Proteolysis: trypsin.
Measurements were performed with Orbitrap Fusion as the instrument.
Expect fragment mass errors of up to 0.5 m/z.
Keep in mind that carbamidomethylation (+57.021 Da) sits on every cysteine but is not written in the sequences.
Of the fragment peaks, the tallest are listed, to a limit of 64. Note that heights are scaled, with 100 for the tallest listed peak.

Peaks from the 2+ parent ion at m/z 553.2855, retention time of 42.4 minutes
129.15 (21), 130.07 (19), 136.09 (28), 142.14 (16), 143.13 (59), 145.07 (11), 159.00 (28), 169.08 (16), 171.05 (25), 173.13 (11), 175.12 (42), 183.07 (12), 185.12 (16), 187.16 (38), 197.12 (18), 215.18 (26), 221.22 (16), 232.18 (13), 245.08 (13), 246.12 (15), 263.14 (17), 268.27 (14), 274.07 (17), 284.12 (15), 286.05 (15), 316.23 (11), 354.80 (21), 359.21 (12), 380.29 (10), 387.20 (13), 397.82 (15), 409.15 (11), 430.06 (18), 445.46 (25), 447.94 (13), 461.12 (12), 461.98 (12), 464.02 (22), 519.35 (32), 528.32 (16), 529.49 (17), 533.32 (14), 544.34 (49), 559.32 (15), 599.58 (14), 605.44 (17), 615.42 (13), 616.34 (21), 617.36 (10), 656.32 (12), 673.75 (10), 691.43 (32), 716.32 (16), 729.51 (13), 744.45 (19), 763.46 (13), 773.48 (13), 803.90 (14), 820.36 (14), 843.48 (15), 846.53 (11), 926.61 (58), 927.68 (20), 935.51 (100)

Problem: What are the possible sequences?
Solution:
- AVDEFGQAIR (confidence 99%)

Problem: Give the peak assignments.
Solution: 175.12 [y1 +R], 359.21 [y3 +AI], 691.43 [y6 +FGQ], 820.36 [y7 +E], 935.51 [y8 +D], 171.05 [b2 +AV], 286.05 [b3 +D], 143.13 [a2], 387.20 [a4]

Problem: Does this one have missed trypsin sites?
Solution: It has none.

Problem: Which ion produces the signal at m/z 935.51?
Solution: The m/z 935.51 peak is y8, meaning the last 8 residues (DEFGQAIR), charge 1+.